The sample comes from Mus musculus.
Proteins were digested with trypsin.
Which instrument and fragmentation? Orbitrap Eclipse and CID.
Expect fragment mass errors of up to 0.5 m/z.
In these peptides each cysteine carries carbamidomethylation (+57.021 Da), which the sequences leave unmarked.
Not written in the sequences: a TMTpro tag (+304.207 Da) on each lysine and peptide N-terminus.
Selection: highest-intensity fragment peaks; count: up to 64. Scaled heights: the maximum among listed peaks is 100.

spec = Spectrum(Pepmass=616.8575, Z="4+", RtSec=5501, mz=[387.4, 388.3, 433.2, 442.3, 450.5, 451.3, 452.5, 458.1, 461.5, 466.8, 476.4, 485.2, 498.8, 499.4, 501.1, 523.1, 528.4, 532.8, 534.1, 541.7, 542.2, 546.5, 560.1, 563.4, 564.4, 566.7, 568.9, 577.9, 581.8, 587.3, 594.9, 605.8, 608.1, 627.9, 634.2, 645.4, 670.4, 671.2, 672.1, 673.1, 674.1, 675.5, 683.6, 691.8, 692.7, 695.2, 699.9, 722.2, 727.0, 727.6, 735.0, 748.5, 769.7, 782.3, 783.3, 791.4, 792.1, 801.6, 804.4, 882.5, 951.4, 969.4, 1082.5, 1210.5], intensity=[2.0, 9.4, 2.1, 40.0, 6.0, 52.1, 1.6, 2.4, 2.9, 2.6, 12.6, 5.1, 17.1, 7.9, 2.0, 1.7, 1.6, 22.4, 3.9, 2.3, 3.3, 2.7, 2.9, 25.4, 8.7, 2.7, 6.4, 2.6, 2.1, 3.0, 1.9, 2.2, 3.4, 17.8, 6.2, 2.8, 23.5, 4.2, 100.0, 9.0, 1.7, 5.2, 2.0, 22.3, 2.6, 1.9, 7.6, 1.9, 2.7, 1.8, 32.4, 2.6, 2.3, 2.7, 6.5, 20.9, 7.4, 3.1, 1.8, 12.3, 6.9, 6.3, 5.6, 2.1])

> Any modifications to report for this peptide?
No modifications to list.

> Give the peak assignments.
451.3 = y1; 442.3 = y2^2; 735.0 = b10^2; 563.4 = y4^2; 670.4 = b9^2; 532.8 = b7-H2O^2; 691.8 = y6^2; 791.4 = b11^2; 627.9 = y5^2; 498.8 = y3^2; 476.4 = b6-H2O^2; 882.5 = b5; 783.3 = b4; 969.4 = b6; 1082.5 = b7; 485.2 = b6^2; 748.5 = y7^2; 605.8 = b8^2; 1210.5 = b8; 452.5 = y1 13C

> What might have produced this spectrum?
DTDFVSLQEELKK
Posterior probability: 0.99